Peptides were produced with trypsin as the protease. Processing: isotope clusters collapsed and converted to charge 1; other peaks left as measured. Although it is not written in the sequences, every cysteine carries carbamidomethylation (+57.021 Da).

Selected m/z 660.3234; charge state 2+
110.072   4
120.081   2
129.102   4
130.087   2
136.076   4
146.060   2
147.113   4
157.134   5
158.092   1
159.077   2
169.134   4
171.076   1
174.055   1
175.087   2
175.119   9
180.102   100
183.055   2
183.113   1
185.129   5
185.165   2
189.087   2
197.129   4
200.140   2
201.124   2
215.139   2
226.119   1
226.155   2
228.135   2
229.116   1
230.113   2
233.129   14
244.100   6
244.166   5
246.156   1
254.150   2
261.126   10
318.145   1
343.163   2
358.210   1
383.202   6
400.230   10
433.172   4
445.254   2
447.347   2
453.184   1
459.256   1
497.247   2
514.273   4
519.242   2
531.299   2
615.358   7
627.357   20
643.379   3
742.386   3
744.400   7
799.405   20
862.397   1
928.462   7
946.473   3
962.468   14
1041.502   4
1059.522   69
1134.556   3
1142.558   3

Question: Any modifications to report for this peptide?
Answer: Yes. Modification entry: oxidation on M2.

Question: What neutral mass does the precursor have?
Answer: (m/z − 1.00728) × 2 = 1318.632 Da.

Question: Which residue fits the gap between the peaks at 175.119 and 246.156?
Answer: The step is 71.037; alanine (A) has residue mass 71.037 and matches it.

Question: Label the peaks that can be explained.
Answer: 175.119 y1+ +R, 246.156 y2+ +A, 400.230 y4+ +PG, 514.273 y5+ +N, 627.357 y6+ +L, 742.386 y7+ +D, 799.405 y8+ +G, 962.468 y9+ +Y, 1059.522 y10+ +P, 261.126 b2+ +IM(+15.99), 158.092 y1-NH3+, 383.202 y4-NH3+, 497.247 y5-NH3+, 1041.502 y10-H2O+, 1142.558 y11-CH4SO+, 197.129 b2-CH4SO+, 233.129 a2+, 200.140 internal LN-CO, 226.119 internal PGA, 228.135 internal LN, 318.145 internal PYG, 343.163 internal DLN, 433.172 internal PYGD, 136.076 Imm-Y

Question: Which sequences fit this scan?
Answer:
* IM(+15.99)PYGDLNPGAR (confidence 99%)

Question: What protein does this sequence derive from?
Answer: Maternal protein exuperantia (LOC118269149, A0A9R0DWZ9, Spodoptera frugiperda), residues 70 to 81 (other genes whose proteins hold it: 1).